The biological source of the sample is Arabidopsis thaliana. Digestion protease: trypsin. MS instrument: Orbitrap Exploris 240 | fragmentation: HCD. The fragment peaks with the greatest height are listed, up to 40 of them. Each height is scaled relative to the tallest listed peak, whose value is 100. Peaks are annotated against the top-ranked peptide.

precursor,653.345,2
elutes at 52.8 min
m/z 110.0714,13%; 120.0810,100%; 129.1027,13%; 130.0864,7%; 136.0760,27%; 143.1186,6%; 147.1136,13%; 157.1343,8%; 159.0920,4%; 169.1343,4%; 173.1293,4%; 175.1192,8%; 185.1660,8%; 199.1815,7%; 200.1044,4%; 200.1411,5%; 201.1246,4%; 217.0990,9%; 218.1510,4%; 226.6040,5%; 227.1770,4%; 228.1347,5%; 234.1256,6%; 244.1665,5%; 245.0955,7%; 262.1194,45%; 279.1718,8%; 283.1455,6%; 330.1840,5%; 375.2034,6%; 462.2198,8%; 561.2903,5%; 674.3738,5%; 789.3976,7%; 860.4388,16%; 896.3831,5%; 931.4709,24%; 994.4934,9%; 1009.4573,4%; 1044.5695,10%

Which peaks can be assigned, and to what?
147.1136 y1 +K, 218.1510 y2 +A, 462.2198 y4 +DE, 561.2903 y5 +V, 674.3738 y6 +L, 789.3976 y7 +D, 860.4388 y8 +A, 931.4709 y9 +A, 1044.5695 y10 +I, 262.1194 b2 +FN, 375.2034 b3 +I, 129.1027 y1-H2O, 130.0864 y1-NH3, 200.1411 y2-H2O, 201.1246 y2-NH3, 245.0955 b2-NH3, 234.1256 a2, 228.1347 int NI, 120.0810 imm(F)

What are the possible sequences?
FNIAADLVDEAK
Match confidence: secure, 99%
Other contenders: nothing close